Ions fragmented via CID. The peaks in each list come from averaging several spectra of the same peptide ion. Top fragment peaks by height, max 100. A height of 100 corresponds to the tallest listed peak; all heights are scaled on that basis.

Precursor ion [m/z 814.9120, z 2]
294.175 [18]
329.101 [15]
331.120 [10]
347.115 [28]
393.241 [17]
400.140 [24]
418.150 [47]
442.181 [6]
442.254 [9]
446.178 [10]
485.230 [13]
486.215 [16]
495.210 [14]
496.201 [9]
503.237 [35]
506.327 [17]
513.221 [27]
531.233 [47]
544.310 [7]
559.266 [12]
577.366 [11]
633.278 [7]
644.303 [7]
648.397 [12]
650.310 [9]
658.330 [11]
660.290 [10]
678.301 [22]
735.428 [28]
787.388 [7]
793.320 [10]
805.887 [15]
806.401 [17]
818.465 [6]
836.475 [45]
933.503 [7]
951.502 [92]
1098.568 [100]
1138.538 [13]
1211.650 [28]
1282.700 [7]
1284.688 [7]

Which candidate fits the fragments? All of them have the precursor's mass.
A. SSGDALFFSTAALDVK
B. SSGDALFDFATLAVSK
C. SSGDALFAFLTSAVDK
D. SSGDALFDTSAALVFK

Answer: D
The b and y ions that match come to 8 for A, 10 for B, 8 for C and 16 for D.

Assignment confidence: confident, 99%
Assignments:
y2	294.175
b4-18	329.101
internal SGDA	331.120
b4	347.115
y3	393.241
b5-18	400.140
b5	418.150
a6	503.237
y4	506.327
b6-18	513.221
b6	531.233
y5	577.366
y6	648.397
a7	650.310
b7-18	660.290
b7	678.301
y7	735.428
b8	793.320
precursor-18^2	805.887
precursor-18^2 iso1	806.401
y8-18	818.465
y8	836.475
y9-18	933.503
y9	951.502
y10	1098.568
y11	1211.650
y12	1282.700